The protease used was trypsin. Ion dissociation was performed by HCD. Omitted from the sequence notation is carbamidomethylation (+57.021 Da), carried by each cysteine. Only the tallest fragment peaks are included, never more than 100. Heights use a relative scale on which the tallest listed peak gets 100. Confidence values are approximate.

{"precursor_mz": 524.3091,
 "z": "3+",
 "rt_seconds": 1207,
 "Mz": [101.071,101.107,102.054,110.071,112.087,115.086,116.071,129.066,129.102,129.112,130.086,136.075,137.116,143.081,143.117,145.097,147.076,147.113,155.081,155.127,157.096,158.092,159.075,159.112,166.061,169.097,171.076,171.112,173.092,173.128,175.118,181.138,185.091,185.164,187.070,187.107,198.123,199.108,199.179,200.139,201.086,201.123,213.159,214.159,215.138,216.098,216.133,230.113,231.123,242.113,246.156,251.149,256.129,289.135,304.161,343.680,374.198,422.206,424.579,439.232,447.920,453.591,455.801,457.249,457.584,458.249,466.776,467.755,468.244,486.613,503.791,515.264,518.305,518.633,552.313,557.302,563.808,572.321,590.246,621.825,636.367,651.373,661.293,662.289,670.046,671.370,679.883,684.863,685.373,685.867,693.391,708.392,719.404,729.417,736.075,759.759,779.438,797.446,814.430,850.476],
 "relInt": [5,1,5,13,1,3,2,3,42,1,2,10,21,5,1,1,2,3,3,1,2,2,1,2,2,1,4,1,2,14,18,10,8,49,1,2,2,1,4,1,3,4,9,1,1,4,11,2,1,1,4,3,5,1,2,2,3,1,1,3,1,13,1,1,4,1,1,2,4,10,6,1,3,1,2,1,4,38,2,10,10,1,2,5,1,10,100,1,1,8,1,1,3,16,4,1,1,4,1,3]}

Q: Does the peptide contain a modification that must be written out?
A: None.

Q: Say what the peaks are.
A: y1 175.12, y3 439.23, y4 552.31, y5 651.37, y6 779.44, y7 850.48, y8^2 503.79, y9^2 572.32, y10^2 636.37, y10^3 424.58, y11^2 679.88, y11^3 453.59, y12^2 729.42, y12^3 486.61, b2 213.16, y1-NH3 158.09, y3-NH3 422.21, y9-NH3^2 563.81, y11-NH3^2 671.37, a2 185.16, precursor-H2O^3 518.31, precursor-NH3^3 518.63, int(VS-CO) 159.11, int(VS-H2O) 169.10, int(VS) 187.11, int(SK-H2O) 198.12, int(SK) 216.13, imm Q 101.07, imm K 101.11, imm H 110.07, imm R-NH3 112.09, imm R 129.11, imm Y 136.08

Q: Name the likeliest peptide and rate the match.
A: LVSKHRAQVIYTR 0.99